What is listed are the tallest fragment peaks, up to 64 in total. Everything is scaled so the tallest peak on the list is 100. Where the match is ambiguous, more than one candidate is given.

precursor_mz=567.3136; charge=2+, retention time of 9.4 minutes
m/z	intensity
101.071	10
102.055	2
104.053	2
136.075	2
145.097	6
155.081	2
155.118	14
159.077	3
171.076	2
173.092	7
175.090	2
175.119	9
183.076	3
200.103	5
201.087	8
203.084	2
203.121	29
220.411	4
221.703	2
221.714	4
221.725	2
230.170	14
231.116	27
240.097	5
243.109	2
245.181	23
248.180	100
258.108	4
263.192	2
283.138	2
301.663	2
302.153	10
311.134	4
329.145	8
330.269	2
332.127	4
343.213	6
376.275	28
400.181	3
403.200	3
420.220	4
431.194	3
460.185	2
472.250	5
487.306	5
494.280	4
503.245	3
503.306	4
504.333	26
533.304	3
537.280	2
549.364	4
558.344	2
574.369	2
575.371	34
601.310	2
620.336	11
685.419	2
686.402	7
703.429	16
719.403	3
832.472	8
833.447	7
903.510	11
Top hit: VMAEQAQK(tmt), 0.99
Theoretical neutral mass: 1132.6113 Da | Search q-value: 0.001 | Source protein: Acetylornithine aminotransferase (argD, A0A6P1ZEB4) | Position in protein: 65-72 | Species: Oceanidesulfovibrio marinus | Residues whose order the peaks leave open: V1-M2
Ions assigned:
101.071	10	imm Q
102.055	2	imm E
104.053	2	imm M
136.075	2	none
145.097	6	none
155.081	2	none
155.118	14	none
159.077	3	none
171.076	2	none
173.092	7	none
175.090	2	none
175.119	9	none
183.076	3	none
200.103	5	none
201.087	8	none
203.084	2	none
203.121	29	a2
220.411	4	none
221.703	2	none
221.714	4	none
221.725	2	none
230.170	14	tag ion
231.116	27	b2
240.097	5	none
243.109	2	none
245.181	23	none
248.180	100	none
258.108	4	none
263.192	2	none
283.138	2	none
301.663	2	none
302.153	10	b3
311.134	4	int(AEQ-H2O)
329.145	8	int(AEQ)
330.269	2	none
332.127	4	int(MAE)
343.213	6	none
376.275	28	y1
400.181	3	int(AEQA)
403.200	3	a4
420.220	4	none
431.194	3	b4
460.185	2	int(MAEQ)
472.250	5	none
487.306	5	y2-NH3
494.280	4	none
503.245	3	none
503.306	4	none
504.333	26	y2
533.304	3	none
537.280	2	none
549.364	4	none
558.344	2	y3-NH3
574.369	2	none
575.371	34	y3
601.310	2	none
620.336	11	none
685.419	2	y4-H2O
686.402	7	y4-NH3
703.429	16	y4
719.403	3	none
832.472	8	y5
833.447	7	none
903.510	11	y6

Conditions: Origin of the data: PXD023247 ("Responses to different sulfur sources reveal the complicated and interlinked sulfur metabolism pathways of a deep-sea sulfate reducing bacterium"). Taxonomy: Oceanidesulfovibrio marinus. Sample conditions: run type: fraction series; strain: CS1; material: cells. Protein cleavage by trypsin. Instrument: Q Exactive Plus (fragmentation by HCD).